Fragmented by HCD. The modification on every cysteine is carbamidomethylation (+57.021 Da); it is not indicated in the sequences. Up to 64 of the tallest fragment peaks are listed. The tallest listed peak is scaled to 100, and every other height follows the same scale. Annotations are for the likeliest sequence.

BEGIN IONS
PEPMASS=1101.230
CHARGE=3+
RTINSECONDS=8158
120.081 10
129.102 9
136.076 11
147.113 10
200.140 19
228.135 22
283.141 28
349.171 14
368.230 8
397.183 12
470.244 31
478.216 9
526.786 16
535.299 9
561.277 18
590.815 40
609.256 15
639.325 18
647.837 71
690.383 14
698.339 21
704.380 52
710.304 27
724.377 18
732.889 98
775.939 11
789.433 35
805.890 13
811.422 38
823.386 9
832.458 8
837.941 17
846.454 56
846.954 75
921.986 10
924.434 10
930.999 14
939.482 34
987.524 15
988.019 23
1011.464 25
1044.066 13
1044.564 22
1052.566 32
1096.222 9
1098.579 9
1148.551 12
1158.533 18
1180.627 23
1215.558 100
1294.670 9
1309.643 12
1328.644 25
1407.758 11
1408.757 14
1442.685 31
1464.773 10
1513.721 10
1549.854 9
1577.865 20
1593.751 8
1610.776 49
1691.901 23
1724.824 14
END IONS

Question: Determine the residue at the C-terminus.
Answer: It is lysine (K).

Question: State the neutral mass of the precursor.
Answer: (m/z − 1.00728) × 3 = 3300.668 Da.

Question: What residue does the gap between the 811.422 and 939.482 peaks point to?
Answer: The separation is 128.060, consistent with glutamine (Q) at residue mass 128.059.

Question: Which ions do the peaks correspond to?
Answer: 120.081 (immonium F) | 129.102 (y1-H2O) | 147.113 (y1) | 200.140 (int. NL-CO) | 228.135 (int. NL) | 283.141 (int. NPA) | 349.171 (y3) | 397.183 (int. NPAN) | 470.244 (b7++) | 478.216 (y4) | 526.786 (b8++) | 561.277 (b4) | 590.815 (b9++) | 609.256 (y5) | 639.325 (b10-NH3++) | 647.837 (b10++) | 698.339 (b5) | 704.380 (b11++) | 710.304 (y6) | 724.377 (b12-NH3++) | 732.889 (b12++) | 789.433 (b13++) | 805.890 (y15++) | 811.422 (b6) | 823.386 (y7) | 837.941 (b14-NH3++) | 846.454 (b14++) | 846.954 (b14++ isotope) | 921.986 (b16-NH3++) | 924.434 (y8) | 939.482 (b7) | 987.524 (b17++) | 988.019 (b17++ isotope) | 1011.464 (y9) | 1044.066 (b18++) | 1044.564 (b18++ isotope) | 1052.566 (b8) | 1158.533 (y10) | 1180.627 (b9) | 1215.558 (y11) | 1294.670 (b10) | 1328.644 (y12) | 1407.758 (b11) | 1408.757 (b11 isotope) | 1442.685 (y13) | 1464.773 (b12) | 1513.721 (y14) | 1549.854 (a13) | 1577.865 (b13) | 1593.751 (y15-NH3) | 1610.776 (y15) | 1691.901 (b14) | 1724.824 (y16)

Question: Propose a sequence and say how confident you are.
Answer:
#1 RFQEHLQLQNLGINPANIGFSTLTMESDK: high

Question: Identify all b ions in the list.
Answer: b4, b5, b6, b7, b8, b9, b10, b11, b12, b13, b14, b17 and b18.

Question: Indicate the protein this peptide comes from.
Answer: Clathrin heavy chain 1 (CLTC, Q00610), residues 8 to 36.